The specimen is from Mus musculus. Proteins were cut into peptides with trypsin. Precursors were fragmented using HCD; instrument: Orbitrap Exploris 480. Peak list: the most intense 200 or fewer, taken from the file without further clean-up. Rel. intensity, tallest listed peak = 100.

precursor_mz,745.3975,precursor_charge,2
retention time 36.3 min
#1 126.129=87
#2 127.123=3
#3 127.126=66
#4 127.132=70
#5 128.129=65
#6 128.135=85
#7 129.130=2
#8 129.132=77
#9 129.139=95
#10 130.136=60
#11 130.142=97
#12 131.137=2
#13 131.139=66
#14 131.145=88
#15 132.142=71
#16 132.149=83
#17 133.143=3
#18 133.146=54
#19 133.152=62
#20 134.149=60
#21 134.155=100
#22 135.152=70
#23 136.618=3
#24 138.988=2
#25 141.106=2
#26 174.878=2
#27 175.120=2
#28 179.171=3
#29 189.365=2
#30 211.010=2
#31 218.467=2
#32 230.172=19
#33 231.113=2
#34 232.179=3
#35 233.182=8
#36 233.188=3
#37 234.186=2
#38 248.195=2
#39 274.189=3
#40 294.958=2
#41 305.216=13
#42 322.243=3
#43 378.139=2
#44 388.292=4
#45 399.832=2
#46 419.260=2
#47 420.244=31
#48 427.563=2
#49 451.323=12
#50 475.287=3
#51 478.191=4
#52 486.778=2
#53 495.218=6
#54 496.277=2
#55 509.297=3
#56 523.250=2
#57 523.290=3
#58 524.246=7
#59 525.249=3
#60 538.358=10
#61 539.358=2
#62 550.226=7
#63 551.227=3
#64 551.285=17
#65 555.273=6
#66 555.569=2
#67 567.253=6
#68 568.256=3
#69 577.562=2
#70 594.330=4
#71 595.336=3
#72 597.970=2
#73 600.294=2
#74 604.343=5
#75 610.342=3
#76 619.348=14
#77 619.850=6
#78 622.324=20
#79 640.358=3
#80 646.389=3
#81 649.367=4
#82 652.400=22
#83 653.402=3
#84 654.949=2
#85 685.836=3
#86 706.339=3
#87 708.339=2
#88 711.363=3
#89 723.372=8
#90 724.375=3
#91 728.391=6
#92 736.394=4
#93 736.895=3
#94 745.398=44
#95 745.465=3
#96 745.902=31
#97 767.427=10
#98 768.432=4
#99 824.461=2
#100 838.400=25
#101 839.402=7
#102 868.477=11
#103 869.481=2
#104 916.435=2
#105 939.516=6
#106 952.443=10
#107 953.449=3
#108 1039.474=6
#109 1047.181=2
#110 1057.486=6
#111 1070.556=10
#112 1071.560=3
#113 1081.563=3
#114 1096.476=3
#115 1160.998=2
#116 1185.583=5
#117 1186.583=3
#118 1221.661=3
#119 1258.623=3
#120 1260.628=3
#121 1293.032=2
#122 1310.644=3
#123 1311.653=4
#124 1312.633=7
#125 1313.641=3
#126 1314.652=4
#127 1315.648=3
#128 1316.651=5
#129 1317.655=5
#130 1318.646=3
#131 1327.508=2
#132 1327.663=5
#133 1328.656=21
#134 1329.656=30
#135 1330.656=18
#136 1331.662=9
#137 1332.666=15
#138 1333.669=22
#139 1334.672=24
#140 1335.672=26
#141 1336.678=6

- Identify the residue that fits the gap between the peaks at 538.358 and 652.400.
  The difference is 114.042, which corresponds to asparagine (N), residue mass 114.043.

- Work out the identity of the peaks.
  126.129 [reporter] | 127.123 [reporter] | 127.126 [reporter] | 127.132 [reporter] | 128.129 [reporter] | 128.135 [reporter] | 129.130 [reporter] | 129.132 [reporter] | 129.139 [reporter] | 130.136 [reporter] | 130.142 [reporter] | 131.137 [reporter] | 131.139 [reporter] | 131.145 [reporter] | 132.142 [reporter] | 132.149 [reporter] | 133.143 [reporter] | 133.146 [reporter] | 133.152 [reporter] | 134.149 [reporter] | 134.155 [reporter] | 135.152 [reporter] | 305.216 [tag ion] | 420.244 [b1] | 451.323 [y1] | 523.290 [a2] | 538.358 [y2] | 539.358 [y2 isotope] | 551.285 [b2] | 594.330 [a3] | 595.336 [a3 isotope] | 622.324 [b3] | 652.400 [y3] | 653.402 [y3 isotope] | 723.372 [b4] | 724.375 [b4 isotope] | 736.394 [precursor-H2O++] | 736.895 [precursor-H2O++ isotope] | 745.398 [precursor++] | 745.902 [precursor++ isotope] | 767.427 [y4] | 768.432 [y4 isotope] | 838.400 [b5] | 839.402 [b5 isotope] | 868.477 [y5] | 869.481 [y5 isotope] | 939.516 [y6] | 952.443 [b6] | 953.449 [b6 isotope] | 1039.474 [b7] | 1070.556 [y7] | 1071.560 [y7 isotope]

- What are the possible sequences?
  * (tmtpro)-DMATDNSK(tmtpro) | almost certain

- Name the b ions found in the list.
  b1, b2, b3, b4, b5, b6 and b7.

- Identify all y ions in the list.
  y1, y2, y3, y4, y5, y6 and y7.